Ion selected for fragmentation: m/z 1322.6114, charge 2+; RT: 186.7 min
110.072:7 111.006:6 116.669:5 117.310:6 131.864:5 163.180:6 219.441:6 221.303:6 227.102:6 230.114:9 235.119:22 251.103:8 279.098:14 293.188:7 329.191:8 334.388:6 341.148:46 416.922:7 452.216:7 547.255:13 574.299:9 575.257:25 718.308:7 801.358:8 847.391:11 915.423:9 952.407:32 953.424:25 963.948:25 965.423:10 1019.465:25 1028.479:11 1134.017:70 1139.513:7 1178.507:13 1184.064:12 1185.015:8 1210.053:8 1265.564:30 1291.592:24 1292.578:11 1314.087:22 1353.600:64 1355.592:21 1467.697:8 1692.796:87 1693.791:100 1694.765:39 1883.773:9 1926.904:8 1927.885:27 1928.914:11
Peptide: DYVPDQPHPEIPYQC(+57.02)PMTFGPR
Probability: 90%
Modifications: carbamidomethylation on C15
Calculated mass: 2643.1886 Da
Precursor mass error: +7.4 ppm
Intensity explained: 61%
Cleavages seen: 9 of 21
Source protein: Interferon regulatory factor 4 (IRF4, Q15306)
Organism: Homo sapiens
Precursor neutral mass: 2643.208 Da
Peak assignments: 329.19 is y3 +GPR, 965.42 is y8, 1353.60 is y11 +PYQ, 1692.80 is y14 +PEI, 915.42 is y15 2+ +H, 1926.90 is y16 +P, 963.95 is y16 2+, 1134.02 is y19 2+ +PDQ, 279.10 is b2 +DY, 718.31 is b6, 952.41 is b8 +PH, 1178.51 is b10 +PE, 1291.59 is b11 +I, 1019.47 is y17-NH3 2+, 251.10 is a2, 1314.09 is parent-NH3 2+, 227.10 is int PE, 235.12 is int PH, 574.30 is int PHPEI, 575.26 is int PDQPH, 110.07 is imm(H), 1693.79 is y14 13C

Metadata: The biological source of the sample is Homo sapiens. Sample conditions: material: formalin-fixed paraffin-embedded tumor tissue; clinical group: diffuse large B-cell lymphoma; mixed: patient tumor and super-SILAC cell line standard; extract: tryptic peptides, strong anion exchange fractionation. The digestion used trypsin. Acquired with HCD fragmentation.